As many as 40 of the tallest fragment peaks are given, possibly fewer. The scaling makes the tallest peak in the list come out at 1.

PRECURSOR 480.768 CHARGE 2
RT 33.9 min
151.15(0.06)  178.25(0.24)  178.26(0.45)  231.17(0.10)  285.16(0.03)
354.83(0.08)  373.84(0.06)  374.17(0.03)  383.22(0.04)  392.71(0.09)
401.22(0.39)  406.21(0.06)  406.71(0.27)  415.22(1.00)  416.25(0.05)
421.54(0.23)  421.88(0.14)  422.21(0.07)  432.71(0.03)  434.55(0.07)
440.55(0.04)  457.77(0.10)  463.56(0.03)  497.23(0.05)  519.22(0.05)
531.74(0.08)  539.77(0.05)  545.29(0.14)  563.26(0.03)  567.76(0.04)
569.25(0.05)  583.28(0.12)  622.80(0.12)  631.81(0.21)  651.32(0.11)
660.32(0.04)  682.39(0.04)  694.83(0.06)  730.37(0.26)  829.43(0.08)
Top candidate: GRM(ox)IAGQVL [very likely, 90%]
Modified residues: oxidation on M3 | Monoisotopic mass: 959.5222 Da | Share of listed intensity explained: 39% | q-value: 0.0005 | Source protein: Heterogeneous nuclear ribonucleoproteins C1/C2 (HNRNPC, P07910) | Taxon: Homo sapiens | Measured neutral mass: 959.521 Da
Ion assignments: 231.17 -> y2, 285.16 -> int GQV, 406.21 -> b8-H2O^2, 406.71 -> b8-NH3^2, 415.22 -> b8^2, 416.25 -> y4, 545.29 -> b5, 730.37 -> b7, 829.43 -> b8

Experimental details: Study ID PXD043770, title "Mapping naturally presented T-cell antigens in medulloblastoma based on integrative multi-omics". The sample is from Homo sapiens. Recorded for this sample: material: brain tumor tissue; clinical group: medulloblastoma; extract: HLA class I immunoprecipitation (W6/32). Sample preparation did not include digestion with a protease. Recorded with CID fragmentation (instrument: Orbitrap Fusion Lumos).